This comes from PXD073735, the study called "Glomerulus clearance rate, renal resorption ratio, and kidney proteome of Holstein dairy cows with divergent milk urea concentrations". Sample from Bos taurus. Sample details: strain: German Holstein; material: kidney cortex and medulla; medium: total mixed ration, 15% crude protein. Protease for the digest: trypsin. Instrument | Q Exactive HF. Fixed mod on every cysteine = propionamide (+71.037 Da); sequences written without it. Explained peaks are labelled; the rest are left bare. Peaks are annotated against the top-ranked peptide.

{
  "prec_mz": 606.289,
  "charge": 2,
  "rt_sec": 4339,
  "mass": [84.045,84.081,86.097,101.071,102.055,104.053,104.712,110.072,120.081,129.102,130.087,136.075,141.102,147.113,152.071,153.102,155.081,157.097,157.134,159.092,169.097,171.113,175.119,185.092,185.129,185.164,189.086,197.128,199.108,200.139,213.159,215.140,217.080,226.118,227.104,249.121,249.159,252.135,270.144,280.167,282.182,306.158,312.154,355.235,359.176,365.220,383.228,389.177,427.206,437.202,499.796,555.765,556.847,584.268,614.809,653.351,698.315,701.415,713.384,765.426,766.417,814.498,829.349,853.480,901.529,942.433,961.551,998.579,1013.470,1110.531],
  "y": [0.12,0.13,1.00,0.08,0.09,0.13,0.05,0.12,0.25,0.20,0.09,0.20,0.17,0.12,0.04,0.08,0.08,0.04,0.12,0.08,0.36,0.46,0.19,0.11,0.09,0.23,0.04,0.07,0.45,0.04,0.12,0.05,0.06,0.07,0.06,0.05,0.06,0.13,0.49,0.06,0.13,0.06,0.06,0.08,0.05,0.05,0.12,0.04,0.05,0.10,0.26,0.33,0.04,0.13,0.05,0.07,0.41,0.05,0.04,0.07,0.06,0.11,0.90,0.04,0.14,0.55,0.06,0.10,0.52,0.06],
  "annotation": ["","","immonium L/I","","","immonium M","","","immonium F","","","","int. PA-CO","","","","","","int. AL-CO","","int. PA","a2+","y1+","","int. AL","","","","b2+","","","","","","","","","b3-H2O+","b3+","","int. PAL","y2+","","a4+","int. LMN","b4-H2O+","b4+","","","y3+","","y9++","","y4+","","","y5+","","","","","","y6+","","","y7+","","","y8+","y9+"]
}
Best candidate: TPALMNFMMR
Assignment confidence: firm
PTMs: none
Formula: C52H86N14O13S3
Calculated mass: 1210.5661 Da
Matched intensity: 66%
Source protein: Growth hormone inducible transmembrane protein (GHITM, Q3SZK3)
Observed mass: 1210.563 Da
Stretches of unproven order: none